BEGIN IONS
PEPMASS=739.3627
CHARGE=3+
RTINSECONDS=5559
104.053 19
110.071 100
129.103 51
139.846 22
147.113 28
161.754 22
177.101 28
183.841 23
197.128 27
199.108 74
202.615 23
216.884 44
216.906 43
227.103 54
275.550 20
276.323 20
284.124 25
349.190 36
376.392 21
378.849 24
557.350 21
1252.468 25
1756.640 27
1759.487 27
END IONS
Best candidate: VPEGFEILAHSDICQVEAMK, 60%
Neutral mass: 2215.066 Da
Interpreted peaks:
y1 147.113
y3 349.190
b2 197.128
y1-H2O 129.103
internal-PEG 284.124
Imm-M 104.053
Imm-H 110.071

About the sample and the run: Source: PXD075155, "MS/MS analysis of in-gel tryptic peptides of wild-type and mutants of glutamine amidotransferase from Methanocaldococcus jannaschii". The analysed material came from Methanocaldococcus jannaschii. Recorded for this sample: material: purified recombinant glutamine amidotransferase, in-gel tryptic peptides; genotype: D110N substitution. Protease for the digest: trypsin. Which instrument? Q Exactive HF.